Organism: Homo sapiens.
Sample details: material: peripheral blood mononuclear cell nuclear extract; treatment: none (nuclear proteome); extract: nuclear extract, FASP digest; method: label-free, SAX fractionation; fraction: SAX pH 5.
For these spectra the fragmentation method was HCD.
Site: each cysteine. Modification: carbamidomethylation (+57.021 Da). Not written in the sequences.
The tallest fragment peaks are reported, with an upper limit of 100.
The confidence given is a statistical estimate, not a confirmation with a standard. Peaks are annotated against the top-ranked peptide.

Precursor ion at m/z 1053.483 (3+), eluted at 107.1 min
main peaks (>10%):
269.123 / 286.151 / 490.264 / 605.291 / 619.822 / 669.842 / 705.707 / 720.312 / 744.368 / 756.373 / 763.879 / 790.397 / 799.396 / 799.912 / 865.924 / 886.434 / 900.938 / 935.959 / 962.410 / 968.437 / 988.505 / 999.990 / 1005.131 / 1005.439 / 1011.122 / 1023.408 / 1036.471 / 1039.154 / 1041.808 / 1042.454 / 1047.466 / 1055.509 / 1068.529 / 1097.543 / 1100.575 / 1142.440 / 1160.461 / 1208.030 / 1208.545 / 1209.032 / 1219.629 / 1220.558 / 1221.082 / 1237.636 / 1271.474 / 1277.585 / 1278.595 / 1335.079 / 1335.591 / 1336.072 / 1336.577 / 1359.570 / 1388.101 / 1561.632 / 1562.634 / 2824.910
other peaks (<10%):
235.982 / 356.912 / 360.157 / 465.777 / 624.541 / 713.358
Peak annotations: 490.264 y5, 605.291 y6 +D, 720.312 y7 +D, 1023.408 y10 +GMD, 1160.461 y11 +H, 1359.570 y13 +AQ, 1561.632 y15 +MA, 1208.030 y24++, 286.151 b2 +ER, 744.368 b6, 886.434 b8 +AA, 1100.575 b10 +TL, 1237.636 b11 +H, 669.842 b12++ +T, 713.358 b13++ +S, 763.879 b14++ +T, 799.396 b15++ +A, 935.959 b18++ +MAA, 999.990 b19++ +Q, 1068.529 b20++ +H, 1277.585 b24++, 1335.079 b25++ +D, 1142.440 y11-H2O, 1271.474 y12-NH3, 269.123 b2-NH3, 1219.629 b11-H2O, 790.397 b15-H2O++, 1047.466 precursor-H2O+++, 360.157 internal PFD, 1335.591 b25++ 13C, 1562.634 y15 13C
Peptide matches:
1. ERVPFDAATLHTSTAMAAQHGMDDDGTGQK (confidence 0.99)
Mods: none; Monoisotopic mass: 3157.4193 Da; Matched intensity: 60%; Bond coverage: 16 of 29; Organism: Homo sapiens; Precursor neutral mass: 3157.427 Da; Stretches of unproven order: E1-R2, V3-D6, T9-L10, M16-A17, G21-D23, G26-K30